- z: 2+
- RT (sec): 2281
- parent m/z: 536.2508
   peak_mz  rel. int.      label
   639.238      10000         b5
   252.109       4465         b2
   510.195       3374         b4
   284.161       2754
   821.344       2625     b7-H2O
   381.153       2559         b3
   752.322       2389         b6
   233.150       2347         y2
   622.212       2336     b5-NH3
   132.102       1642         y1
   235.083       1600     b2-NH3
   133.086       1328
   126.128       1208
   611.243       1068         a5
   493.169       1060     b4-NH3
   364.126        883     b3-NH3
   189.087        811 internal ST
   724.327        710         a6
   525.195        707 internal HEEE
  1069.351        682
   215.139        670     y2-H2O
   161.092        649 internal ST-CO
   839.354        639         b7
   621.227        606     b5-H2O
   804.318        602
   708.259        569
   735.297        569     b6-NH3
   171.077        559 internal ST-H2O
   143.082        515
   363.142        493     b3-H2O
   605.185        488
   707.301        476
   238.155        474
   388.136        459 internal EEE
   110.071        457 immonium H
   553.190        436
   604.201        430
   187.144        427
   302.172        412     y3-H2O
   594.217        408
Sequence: NHEEEISTL
Confidence in the match: 99%
PTMs: none
Chemical formula: C44H70N12O19
Monoisotopic mass: 1070.4880 Da
Mass error: -0.9 ppm
Bonds covered: 7 of 8
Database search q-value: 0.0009
Protein match: Keratin, type I cytoskeletal 19 (KRT19, P08727)
Precursor neutral mass: 1070.487 Da

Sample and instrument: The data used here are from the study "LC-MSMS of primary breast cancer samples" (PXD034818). Origin (species): Homo sapiens. MHC I-associated peptides were eluted from fresh frozen tumours, labelled with TMTzero and desalted on C18. They were analysed by nanoLC (C18, 90 min gradient) on an Orbitrap Fusion with HCD MS/MS. The experiment did not involve protease digestion of the sample. The measurements were made on Orbitrap Fusion.